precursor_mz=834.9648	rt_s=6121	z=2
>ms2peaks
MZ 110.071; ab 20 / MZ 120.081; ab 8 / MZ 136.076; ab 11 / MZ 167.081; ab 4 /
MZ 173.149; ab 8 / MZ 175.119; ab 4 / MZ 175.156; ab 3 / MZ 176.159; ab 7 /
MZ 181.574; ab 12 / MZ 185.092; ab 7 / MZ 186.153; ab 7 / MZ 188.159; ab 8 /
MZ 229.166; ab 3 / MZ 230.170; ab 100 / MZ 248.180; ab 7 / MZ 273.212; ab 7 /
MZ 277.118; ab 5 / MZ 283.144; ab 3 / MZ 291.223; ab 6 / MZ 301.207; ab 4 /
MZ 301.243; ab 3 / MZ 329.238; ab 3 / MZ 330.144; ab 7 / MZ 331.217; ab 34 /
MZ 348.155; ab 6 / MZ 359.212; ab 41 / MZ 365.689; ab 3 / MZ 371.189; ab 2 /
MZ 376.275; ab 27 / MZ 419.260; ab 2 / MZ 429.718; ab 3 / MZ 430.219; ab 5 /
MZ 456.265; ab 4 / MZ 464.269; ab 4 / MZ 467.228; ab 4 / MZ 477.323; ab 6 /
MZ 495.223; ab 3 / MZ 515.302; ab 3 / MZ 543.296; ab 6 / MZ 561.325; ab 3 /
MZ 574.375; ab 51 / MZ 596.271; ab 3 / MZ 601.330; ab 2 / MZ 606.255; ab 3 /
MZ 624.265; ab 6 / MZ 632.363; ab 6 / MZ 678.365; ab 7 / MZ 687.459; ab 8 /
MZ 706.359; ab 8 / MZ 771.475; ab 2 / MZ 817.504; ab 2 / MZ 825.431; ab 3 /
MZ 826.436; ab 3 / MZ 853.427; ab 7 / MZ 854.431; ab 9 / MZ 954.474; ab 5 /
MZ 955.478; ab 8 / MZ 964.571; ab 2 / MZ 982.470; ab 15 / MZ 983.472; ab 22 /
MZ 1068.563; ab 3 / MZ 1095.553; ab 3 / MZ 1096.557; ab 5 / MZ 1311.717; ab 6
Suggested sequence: (+229.16)-EPSYFEIPTK(+229.16)
Confidence: high, 99%
Next best: none close
Elemental formula: C73[13C]8H123N13[15N]2O22 | Cleavages seen: 9 of 9 | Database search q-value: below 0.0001 | Precursor neutral mass: 1667.915 Da
Interpreted peaks: y1 at 376.275, y2 at 477.323, y3 at 574.375, y4 at 687.459, b1 at 359.212, b2 at 456.265, b3 at 543.296, b4 at 706.359, b5 at 853.427, b6 at 982.470, b7 at 1095.553, a1 at 331.217, a3 at 515.302, a4 at 678.365, a5 at 825.431, a6 at 954.474, internal PSY-H2O at 330.144, internal PSY at 348.155, internal PSYF at 495.223, internal PSYFE at 624.265, imm(F) at 120.081, imm(Y) at 136.076, tag ion at 230.170

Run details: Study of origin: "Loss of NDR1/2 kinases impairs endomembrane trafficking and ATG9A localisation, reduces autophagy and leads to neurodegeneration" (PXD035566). The sample comes from Mus musculus. Sample details: strain: C57BL/6J background; material: hippocampus; time: postnatal day 20; extract: total proteome (phospho-enrichment flow-through), high-pH reversed-phase fraction; tmt mix: 5 control and 5 Ndr1/2 double knockout hippocampi; fraction: high-pH fraction 4. Proteins were digested with trypsin. Which instrument and fragmentation? Orbitrap Eclipse and HCD.